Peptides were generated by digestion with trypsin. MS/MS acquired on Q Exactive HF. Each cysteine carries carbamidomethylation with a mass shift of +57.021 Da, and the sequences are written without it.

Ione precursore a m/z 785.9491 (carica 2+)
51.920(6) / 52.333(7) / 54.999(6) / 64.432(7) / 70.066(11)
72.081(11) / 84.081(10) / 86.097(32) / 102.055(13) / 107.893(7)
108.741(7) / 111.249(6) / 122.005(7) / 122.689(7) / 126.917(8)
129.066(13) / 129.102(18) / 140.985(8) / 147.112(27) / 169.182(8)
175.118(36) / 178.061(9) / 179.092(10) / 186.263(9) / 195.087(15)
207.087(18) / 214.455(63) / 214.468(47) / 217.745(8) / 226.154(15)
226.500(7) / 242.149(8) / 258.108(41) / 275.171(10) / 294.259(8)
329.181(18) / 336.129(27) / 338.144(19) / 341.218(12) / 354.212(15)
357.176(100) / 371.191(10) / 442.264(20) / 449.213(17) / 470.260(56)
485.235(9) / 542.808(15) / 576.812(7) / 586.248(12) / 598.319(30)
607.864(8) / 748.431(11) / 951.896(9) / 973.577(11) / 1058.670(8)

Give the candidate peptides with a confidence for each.
GAEVIQPKPYVLTR (0.99)

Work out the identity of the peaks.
{"70.066": "Imm-P", "72.081": "Imm-V", "84.081": "Imm-K-NH3", "86.097": "Imm-L/I", "102.055": "Imm-E", "129.066": "b2", "175.118": "y1", "226.154": "int PK", "242.149": "int IQ", "258.108": "b3", "329.181": "a4", "341.218": "int VIQ", "354.212": "int QPK", "357.176": "b4", "442.264": "a5", "470.260": "b5", "542.808": "y9-NH3²⁺", "598.319": "b6", "607.864": "y10²⁺", "748.431": "y6", "973.577": "y8"}

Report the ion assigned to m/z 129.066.
The peak at m/z 129.066 is assigned to b2, which represents the first 2 residues (GA), charge 1+.

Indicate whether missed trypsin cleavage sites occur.
Zero.

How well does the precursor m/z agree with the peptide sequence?
That is an error of -2.7 ppm, since the calculated m/z is 785.9512.

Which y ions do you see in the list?
y1, y6, y8 and y10.